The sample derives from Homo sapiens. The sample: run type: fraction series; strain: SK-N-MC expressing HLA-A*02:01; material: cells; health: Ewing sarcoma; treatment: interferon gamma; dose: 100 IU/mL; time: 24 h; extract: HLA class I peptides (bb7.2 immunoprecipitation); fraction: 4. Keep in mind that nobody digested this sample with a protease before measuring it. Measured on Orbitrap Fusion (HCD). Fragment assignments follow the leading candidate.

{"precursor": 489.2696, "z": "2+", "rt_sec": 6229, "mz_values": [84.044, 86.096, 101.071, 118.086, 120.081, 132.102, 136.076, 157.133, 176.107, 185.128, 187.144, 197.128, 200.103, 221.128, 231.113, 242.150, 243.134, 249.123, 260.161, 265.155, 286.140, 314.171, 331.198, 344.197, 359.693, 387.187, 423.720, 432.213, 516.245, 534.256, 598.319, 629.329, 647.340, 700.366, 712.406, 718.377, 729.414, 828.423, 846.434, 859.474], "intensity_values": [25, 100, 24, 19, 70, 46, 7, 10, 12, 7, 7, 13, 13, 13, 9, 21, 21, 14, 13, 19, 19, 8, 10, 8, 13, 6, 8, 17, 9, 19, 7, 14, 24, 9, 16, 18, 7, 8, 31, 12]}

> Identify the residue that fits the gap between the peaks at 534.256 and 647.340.
The interval measures 113.084 and matches leucine or isoleucine (L/I), residue mass 113.084.

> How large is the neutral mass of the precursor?
976.525 Da [(m/z − 1.00728) × 2].

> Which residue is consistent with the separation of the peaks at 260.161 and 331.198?
Difference 71.037, in line with alanine (A) (residue mass 71.037).

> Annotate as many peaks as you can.
84.04 = imm(Q-NH3); 86.10 = imm(L/I); 101.07 = imm(Q); 120.08 = imm(F); 132.10 = y1; 157.13 = int. IA-CO; 185.13 = int. IA; 200.10 = int. AQ; 221.13 = a2; 231.11 = b2-H2O; 242.15 = y2-H2O; 243.13 = y2-NH3; 249.12 = b2; 260.16 = y2; 286.14 = int. LGD; 314.17 = y3-NH3; 331.20 = y3; 344.20 = b3-H2O; 387.19 = int. TLGD; 516.25 = b5-H2O; 534.26 = b5; 598.32 = y6-H2O; 629.33 = b6-H2O; 647.34 = b6; 700.37 = b7-H2O; 718.38 = b7; 729.41 = y7; 828.42 = b8-H2O; 846.43 = b8

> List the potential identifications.
FTLGDIAQL [near certain]

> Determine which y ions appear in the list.
y1, y2, y3 and y7.

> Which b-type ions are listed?
b2, b5, b6, b7 and b8.